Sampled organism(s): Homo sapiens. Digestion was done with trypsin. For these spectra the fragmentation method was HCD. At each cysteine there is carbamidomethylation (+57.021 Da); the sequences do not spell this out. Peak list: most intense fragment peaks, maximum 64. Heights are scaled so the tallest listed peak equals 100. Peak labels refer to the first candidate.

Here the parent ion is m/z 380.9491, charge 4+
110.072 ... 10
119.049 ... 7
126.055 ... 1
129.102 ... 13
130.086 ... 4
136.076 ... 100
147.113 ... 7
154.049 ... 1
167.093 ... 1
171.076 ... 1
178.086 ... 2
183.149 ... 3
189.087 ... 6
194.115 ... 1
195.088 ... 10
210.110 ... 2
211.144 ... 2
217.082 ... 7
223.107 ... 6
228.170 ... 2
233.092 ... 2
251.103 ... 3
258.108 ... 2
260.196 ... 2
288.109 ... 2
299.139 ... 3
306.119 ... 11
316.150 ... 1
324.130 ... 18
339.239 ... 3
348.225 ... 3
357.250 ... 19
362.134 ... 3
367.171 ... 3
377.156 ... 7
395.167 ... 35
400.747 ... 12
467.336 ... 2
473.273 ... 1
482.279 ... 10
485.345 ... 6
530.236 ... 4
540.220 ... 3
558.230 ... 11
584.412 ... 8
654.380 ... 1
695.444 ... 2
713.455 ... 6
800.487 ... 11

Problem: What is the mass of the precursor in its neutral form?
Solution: First m/z − 1.00728, then × 4: 1519.767 Da.

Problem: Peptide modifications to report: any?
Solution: None to report.

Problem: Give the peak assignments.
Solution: 147.113 y1 +K, 260.196 y2 +L, 357.250 y3 +P, 485.345 y4 +K, 584.412 y5 +V, 713.455 y6 +E, 800.487 y7 +S, 400.747 y7++, 482.279 y8++ +Y, 195.088 b2 +HG, 324.130 b3 +E, 395.167 b4 +A, 558.230 b5 +Y, 129.102 y1-H2O, 130.086 y1-NH3, 339.239 y3-H2O, 467.336 y4-H2O, 695.444 y6-H2O, 348.225 y6-H2O++, 473.273 y8-H2O++, 306.119 b3-H2O, 377.156 b4-H2O, 540.220 b5-H2O, 167.093 a2, 367.171 a4, 530.236 a5, 183.149 internal PL-CO, 189.087 internal SE-CO, 211.144 internal PL, 217.082 internal SE, 223.107 internal YS-CO, 228.170 internal VK, 233.092 internal YS-H2O, 251.103 internal YS, 258.108 internal GEA, 316.150 internal SEV, 110.072 imm(H), 136.076 imm(Y)

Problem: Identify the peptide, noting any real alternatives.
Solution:
1) HGEAYYSEVKPLK | 99%

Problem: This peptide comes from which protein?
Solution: Serine/threonine-protein kinase PAK 5 (PAK5, Q9P286), residues 177 to 189.

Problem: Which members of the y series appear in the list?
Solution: y1, y2, y3, y4, y5, y6, y7 and y8.

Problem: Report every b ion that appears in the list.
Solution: b2, b3, b4 and b5.

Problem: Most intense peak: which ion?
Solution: m/z 136.076 is due to imm(Y), that is, the immonium ion of tyrosine.